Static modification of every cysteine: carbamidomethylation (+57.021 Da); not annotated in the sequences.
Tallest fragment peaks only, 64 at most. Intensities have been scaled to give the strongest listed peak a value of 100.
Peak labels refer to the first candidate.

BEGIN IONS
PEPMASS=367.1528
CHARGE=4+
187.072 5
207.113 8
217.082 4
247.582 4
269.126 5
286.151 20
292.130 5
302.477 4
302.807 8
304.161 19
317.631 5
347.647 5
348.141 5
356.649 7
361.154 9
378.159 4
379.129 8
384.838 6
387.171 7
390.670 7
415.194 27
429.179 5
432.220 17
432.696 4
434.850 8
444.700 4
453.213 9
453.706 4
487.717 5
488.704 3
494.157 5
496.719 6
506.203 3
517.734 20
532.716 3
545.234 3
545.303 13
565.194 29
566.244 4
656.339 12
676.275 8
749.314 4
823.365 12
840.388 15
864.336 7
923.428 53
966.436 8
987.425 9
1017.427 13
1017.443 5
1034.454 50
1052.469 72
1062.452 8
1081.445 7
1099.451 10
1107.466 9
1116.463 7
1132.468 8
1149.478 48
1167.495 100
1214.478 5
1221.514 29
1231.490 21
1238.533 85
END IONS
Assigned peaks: 304.161 [y2 +ER], 432.220 [y3 +Q], 545.303 [y4 +I], 356.649 [y5++ +E[Cation:Ca]], 840.388 [y6 +K], 987.425 [y7 +M[Oxidation]], 1116.463 [y8 +E], 1231.490 [y9 +D], 434.850 [y10+++ +A], 286.151 [y2-H2O], 415.194 [y3-NH3], 347.647 [y5-H2O++], 348.141 [y5-NH3++], 823.365 [y6-NH3], 923.428 [y7-CH4SO], 1052.469 [y8-CH4SO], 1167.495 [y9-CH4SO], 1214.478 [y9-NH3], 1238.533 [y10-CH4SO], 207.113 [a2]
Match: YADEM[Oxidation]KEIQER with a calcium ion in place of two protons (+37.947 Da) (unlocalised)
P(correct): 90%
Other contenders: none close
From protein: Transcriptional regulator protein Pur-beta (PURB, Q96QR8)
Measured neutral mass: 1464.582 Da

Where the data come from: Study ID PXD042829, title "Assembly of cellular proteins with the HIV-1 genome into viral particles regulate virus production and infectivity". Sample: Homo sapiens. Sample conditions: strain: Jurkat Flp-In T-REx; material: GFP-trap immunoprecipitate from cell lysate. For digestion, trypsin was used. Note that the instrument was Q Exactive. Fragment peaks have been charge-reduced to 1+ wherever their charge could be determined.